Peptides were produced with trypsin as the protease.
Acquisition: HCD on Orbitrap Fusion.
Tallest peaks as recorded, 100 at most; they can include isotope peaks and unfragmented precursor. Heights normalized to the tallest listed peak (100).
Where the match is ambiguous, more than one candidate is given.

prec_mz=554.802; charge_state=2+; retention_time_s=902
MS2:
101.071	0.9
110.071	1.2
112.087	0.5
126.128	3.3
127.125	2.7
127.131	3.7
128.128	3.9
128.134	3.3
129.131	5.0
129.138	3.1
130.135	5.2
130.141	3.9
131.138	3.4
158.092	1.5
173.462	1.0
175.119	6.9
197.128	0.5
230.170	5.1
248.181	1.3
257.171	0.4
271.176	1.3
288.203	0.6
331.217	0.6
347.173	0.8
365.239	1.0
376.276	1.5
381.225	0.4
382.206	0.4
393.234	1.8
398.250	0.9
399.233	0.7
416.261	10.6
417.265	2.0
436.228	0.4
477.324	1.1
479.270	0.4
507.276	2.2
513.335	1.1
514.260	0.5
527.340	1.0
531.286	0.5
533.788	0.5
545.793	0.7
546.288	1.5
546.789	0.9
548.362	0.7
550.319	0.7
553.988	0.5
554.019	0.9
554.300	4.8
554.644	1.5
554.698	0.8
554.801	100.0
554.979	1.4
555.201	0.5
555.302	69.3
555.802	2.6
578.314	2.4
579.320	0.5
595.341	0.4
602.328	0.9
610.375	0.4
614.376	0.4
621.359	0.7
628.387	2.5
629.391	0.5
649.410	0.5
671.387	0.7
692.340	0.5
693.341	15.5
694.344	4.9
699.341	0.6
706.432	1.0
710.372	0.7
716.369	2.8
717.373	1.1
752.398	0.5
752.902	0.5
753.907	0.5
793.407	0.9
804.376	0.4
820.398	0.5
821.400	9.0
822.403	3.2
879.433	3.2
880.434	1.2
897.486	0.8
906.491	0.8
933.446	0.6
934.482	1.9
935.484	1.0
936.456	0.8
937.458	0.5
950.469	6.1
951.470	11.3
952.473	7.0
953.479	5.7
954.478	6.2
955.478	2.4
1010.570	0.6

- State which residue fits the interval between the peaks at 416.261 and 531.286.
  The gap amounts to 115.025; the matching residue is aspartate (D) at residue mass 115.027.

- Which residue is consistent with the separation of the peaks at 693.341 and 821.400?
  The observed gap, 128.059, agrees with the residue mass of glutamine (Q), 128.059.

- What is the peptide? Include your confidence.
  (+229.16)-YNADQIR - 99%

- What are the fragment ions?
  {"175.119": "y1", "288.203": "y2", "416.261": "y3", "531.286": "y4", "602.328": "y5", "716.369": "y6", "393.234": "b1", "507.276": "b2", "578.314": "b3", "693.341": "b4", "821.400": "b5", "934.482": "b6", "158.092": "y1-NH3", "271.176": "y2-NH3", "398.250": "y3-H2O", "399.233": "y3-NH3", "514.260": "y4-NH3", "699.341": "y6-NH3", "804.376": "b5-NH3", "365.239": "a1", "550.319": "a3", "793.407": "a5", "906.491": "a6", "545.793": "precursor-H2O++", "546.288": "precursor-NH3++", "554.801": "precursor++", "101.071": "immonium Q", "112.087": "immonium R-NH3", "230.170": "intact tag", "126.128": "tag reporter", "127.125": "tag reporter", "127.131": "tag reporter", "128.128": "tag reporter", "128.134": "tag reporter", "129.131": "tag reporter", "129.138": "tag reporter", "130.135": "tag reporter", "130.141": "tag reporter", "131.138": "tag reporter", "417.265": "y3 isotope", "546.789": "precursor-NH3++ isotope", "555.302": "precursor++ isotope", "555.802": "precursor++ 2nd isotope", "579.320": "b3 isotope", "694.344": "b4 isotope", "717.373": "y6 isotope", "822.403": "b5 isotope", "935.484": "b6 isotope"}

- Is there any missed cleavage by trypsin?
  None.

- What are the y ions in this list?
  y1, y2, y3, y4, y5 and y6.

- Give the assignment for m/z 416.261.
  The ion y3 accounts for m/z 416.261: the last 3 residues (QIR), charge 1+.

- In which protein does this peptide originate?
  Ubiquitin-protein ligase E3A (UBE3A, Q05086), residues 331 to 337.